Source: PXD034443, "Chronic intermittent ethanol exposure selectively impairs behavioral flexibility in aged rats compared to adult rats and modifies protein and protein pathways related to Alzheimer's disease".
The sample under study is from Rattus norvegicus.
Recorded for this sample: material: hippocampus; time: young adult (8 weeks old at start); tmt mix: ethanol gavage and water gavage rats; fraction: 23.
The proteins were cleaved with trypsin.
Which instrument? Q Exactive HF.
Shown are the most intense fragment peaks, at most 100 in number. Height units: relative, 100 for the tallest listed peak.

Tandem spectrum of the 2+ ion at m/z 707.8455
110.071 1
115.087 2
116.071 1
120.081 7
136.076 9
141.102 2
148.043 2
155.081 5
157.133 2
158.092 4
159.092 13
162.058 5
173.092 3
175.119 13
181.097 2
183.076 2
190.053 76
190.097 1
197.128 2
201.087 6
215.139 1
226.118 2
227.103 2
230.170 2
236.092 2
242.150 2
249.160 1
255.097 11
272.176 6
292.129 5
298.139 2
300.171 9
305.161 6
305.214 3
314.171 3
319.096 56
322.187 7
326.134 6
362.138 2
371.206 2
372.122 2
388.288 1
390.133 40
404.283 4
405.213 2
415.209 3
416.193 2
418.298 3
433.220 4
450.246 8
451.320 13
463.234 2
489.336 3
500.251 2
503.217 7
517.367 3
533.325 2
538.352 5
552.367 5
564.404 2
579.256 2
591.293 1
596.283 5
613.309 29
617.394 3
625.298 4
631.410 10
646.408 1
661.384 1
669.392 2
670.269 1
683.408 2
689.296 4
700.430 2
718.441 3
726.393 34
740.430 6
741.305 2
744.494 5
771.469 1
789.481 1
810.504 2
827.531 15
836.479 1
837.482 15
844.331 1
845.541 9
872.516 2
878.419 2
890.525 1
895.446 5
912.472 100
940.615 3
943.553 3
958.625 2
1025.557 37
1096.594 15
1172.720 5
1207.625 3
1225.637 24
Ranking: {"(+42.01)-M(+15.99)EAIWIYQFR": "99%"}
Formula: C67H95N15O17S | Calculated monoisotopic mass: 1413.6751 Da | Precursor error: +0.9 ppm | Bonds covered: 9 of 9 | Organism: Rattus norvegicus
What each peak is: {"immonium F": 120.081, "immonium Y": 136.076, "y1-17": 158.092, "immonium W": 159.092, "a1": 162.058, "int. EA-28": 173.092, "y1": 175.119, "int. EA-18": 183.076, "b1": 190.053, "int. EA": 201.087, "b2-64": 255.097, "int. IW-28": 272.176, "int. YQ": 292.129, "int. IW": 300.171, "y2-17": 305.161, "int. EAI": 314.171, "b2": 319.096, "y2": 322.187, "b3-64": 326.134, "a3": 362.138, "int. AIW": 371.206, "b3-18": 372.122, "b3": 390.133, "int. IYQ": 405.213, "y3-17": 433.220, "y3": 450.246, "int. WIY": 463.234, "int. EAIW": 500.251, "b4": 503.217, "int. WIYQ": 591.293, "y4-17": 596.283, "y4": 613.309, "b5-64": 625.298, "b5": 689.296, "y5": 726.393, "y6-17": 895.446, "y6": 912.472, "y7": 1025.557, "y8": 1096.594, "y9-18": 1207.625, "y9": 1225.637}